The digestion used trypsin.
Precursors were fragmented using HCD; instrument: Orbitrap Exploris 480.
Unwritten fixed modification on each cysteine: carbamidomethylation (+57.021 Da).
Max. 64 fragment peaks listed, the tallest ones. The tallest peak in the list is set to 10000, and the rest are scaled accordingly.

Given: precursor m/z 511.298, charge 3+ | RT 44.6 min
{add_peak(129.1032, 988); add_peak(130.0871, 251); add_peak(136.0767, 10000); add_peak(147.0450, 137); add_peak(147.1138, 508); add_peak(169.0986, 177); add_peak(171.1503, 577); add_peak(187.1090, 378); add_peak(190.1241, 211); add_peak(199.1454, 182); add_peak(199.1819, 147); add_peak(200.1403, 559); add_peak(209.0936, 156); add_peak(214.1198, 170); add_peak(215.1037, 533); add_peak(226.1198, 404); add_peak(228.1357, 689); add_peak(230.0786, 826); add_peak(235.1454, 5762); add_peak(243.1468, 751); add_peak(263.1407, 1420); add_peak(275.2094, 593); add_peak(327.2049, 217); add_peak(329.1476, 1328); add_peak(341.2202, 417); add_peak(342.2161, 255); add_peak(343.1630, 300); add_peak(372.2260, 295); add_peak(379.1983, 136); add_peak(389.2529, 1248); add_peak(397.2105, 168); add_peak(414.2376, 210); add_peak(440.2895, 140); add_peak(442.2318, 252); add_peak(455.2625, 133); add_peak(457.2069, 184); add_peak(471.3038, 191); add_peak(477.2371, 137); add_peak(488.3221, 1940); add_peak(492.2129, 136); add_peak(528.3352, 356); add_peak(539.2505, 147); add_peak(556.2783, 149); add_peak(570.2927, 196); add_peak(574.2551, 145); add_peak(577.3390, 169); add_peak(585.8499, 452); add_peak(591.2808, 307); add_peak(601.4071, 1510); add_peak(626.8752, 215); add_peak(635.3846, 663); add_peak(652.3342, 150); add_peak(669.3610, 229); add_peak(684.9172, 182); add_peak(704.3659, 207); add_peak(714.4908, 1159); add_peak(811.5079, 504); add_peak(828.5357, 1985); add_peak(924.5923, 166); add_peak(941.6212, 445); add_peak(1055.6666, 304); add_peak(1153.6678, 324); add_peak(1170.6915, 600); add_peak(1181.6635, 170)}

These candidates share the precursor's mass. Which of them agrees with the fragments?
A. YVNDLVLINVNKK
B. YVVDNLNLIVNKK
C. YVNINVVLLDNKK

Answer: B, YVVDNLNLIVNKK.

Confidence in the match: firm
Assignments:
y1 +K 147.1138
y2 +K 275.2094
y3 +N 389.2529
y4 +V 488.3221
y5 +I 601.4071
y6 +L 714.4908
y7 +N 828.5357
y8 +L 941.6212
y9 +N 1055.6666
y9++ 528.3352
y10 +D 1170.6915
y10++ 585.8499
y11++ +V 635.3846
y12++ +V 684.9172
b2 +YV 263.1407
b4 +VD 477.2371
b5 +N 591.2808
b6 +L 704.3659
y1-H2O 129.1032
y1-NH3 130.0871
y3-NH3 372.2260
y7-NH3 811.5079
y8-NH3 924.5923
y10-NH3 1153.6678
y10-NH3++ 577.3390
y11-NH3++ 626.8752
b5-NH3 574.2551
a2 235.1454
int(VV-CO) 171.1503
int(VD-CO) 187.1090
int(VV) 199.1454
int(NL-CO) 200.1403
int(VN) 214.1198
int(VD) 215.1037
int(NL) 228.1357
int(DN) 230.0786
int(NK) 243.1468
int(IVN) 327.2049
int(VDN) 329.1476
int(LNL) 341.2202
int(VNK) 342.2161
int(DNL) 343.1630
int(NLIV) 440.2895
int(VDNL) 442.2318
int(NLNL) 455.2625
int(DNLN) 457.2069
imm(Y) 136.0767